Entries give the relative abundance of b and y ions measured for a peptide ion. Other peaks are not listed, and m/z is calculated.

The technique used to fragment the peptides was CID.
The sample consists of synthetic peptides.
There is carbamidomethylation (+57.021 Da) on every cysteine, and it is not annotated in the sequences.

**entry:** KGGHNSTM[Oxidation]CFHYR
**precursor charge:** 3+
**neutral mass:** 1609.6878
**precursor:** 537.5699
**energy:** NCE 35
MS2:
#1 175.119: 100 <y1>
#2 238.124: 40 <y3++>
#3 247.627: 20 <b5++>
#4 291.143: 20 <b6++>
#5 311.658: 60 <y4++>
#6 338.182: 160 <y2>
#7 341.667: 60 <b7++>
#8 380.204: 100 <b4>
#9 391.674: 100 <y5++>
#10 415.185: 120 <b8++>
#11 465.191: 300 <y6++>
#12 475.241: 380 <y3>
#13 494.247: 280 <b5>
#14 495.200: 360 <b9++>
#15 515.715: 699 <y7++>
#16 559.231: 60 <y8++>
#17 568.734: 40 <b10++>
#18 581.279: 60 <b6>
#19 616.253: 160 <y9++>
#20 622.310: 180 <y4>
#21 637.264: 180 <b11++>
#22 682.327: 140 <b7>
#23 684.782: 80 <y10++>
#24 713.293: 120 <y11++>
#25 718.795: 280 <b12++>
#26 741.804: 999 <y12++>
#27 782.340: 220 <y5>
#28 829.362: 140 <b8>
#29 929.376: 60 <y6>

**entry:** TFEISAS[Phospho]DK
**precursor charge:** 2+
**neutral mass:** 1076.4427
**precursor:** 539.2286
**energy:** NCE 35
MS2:
#1 249.123: 799 <b2>
#2 250.591: 80 <y4++>
#3 262.140: 40 <y2>
#4 294.107: 10 <y5++>
#5 350.649: 20 <y6++>
#6 378.166: 480 <b3>
#7 415.171: 20 <y7++>
#8 429.138: 160 <y3>
#9 488.705: 40 <y8++>
#10 500.175: 150 <y4>
#11 578.282: 70 <b5>
#12 587.207: 639 <y5>
#13 649.319: 50 <b6>
#14 700.291: 579 <y6>
#15 829.334: 999 <y7>
#16 931.344: 20 <b8>
#17 976.402: 20 <y8>

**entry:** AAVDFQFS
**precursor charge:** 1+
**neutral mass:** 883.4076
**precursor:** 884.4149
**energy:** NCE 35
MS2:
#1 357.177: 30 <b4>
#2 381.177: 50 <y3>
#3 504.245: 170 <b5>
#4 528.245: 40 <y4>
#5 632.304: 509 <b6>
#6 643.272: 40 <y5>
#7 742.341: 60 <y6>
#8 779.372: 999 <b7>

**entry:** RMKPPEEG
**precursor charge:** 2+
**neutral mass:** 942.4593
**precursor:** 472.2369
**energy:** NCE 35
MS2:
#1 205.082: 20 <y2>
#2 257.152: 40 <b4++>
#3 288.149: 110 <b2>
#4 305.678: 140 <b5++>
#5 370.200: 879 <b6++>
#6 394.186: 40 <y7++>
#7 416.244: 629 <b3>
#8 431.177: 120 <y4>
#9 434.721: 999 <b7++>
#10 513.297: 50 <b4>
#11 528.230: 739 <y5>
#12 610.349: 60 <b5>
#13 656.325: 70 <y6>
#14 739.392: 120 <b6>
#15 787.365: 40 <y7>

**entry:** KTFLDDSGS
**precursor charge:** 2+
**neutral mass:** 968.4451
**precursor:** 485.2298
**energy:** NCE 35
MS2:
#1 163.071: 100 <y2>
#2 230.150: 200 <b2>
#3 250.103: 100 <y3>
#4 365.130: 400 <y4>
#5 377.218: 200 <b3>
#6 432.709: 200 <b8++>
#7 480.157: 100 <y5>
#8 490.302: 100 <b4>
#9 593.241: 300 <y6>
#10 605.329: 799 <b5>
#11 720.356: 300 <b6>
#12 740.310: 300 <y7>
#13 807.388: 500 <b7>
#14 864.410: 999 <b8>

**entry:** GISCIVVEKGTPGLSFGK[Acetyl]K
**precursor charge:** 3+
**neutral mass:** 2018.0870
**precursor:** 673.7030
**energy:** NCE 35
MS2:
#1 258.145: 30 <b3>
#2 361.216: 20 <y6++>
#3 374.240: 70 <y3>
#4 418.175: 40 <b4>
#5 438.253: 999 <y8++>
#6 488.777: 60 <y9++>
#7 493.771: 30 <b9++>
#8 517.287: 20 <y10++>
#9 521.308: 100 <y4>
#10 522.281: 50 <b10++>
#11 531.260: 140 <b5>
#12 572.805: 819 <b11++>
#13 581.335: 140 <y11++>
#14 608.340: 240 <y5>
#15 621.332: 30 <b12++>
#16 630.328: 140 <b6>
#17 645.856: 180 <y12++>
#18 649.842: 40 <b13++>
#19 695.390: 260 <y13++>
#20 706.384: 150 <b14++>
#21 721.424: 70 <y6>
#22 729.396: 90 <b7>
#23 744.925: 569 <y14++>
#24 749.900: 100 <b15++>
#25 778.446: 150 <y7>
#26 801.467: 220 <y15++>
#27 823.435: 50 <b16++>
#28 851.945: 20 <b17++>
#29 858.439: 70 <b8>
#30 875.499: 849 <y8>
#31 881.482: 80 <y16++>
#32 924.998: 649 <y17++>
#33 936.998: 130 <b18++>
#34 976.546: 20 <y9>
#35 986.534: 20 <b9>
#36 1033.568: 40 <y10>
#37 1043.555: 30 <b10>
#38 1144.603: 470 <b11>

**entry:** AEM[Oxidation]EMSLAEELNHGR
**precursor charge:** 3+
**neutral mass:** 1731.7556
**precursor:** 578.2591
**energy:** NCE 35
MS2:
#1 201.087: 60 <b2>
#2 348.122: 20 <b3>
#3 369.199: 10 <y3>
#4 463.228: 60 <y8++>
#5 477.165: 20 <b4>
#6 483.242: 20 <y4>
#7 519.770: 50 <y9++>
#8 563.286: 220 <y10++>
#9 596.326: 10 <y5>
#10 608.205: 20 <b5>
#11 628.806: 110 <y11++>
#12 693.328: 400 <y12++>
#13 695.237: 20 <b6>
#14 725.369: 20 <y6>
#15 766.845: 999 <y13++>
#16 831.367: 20 <y14++>
#17 854.411: 10 <y7>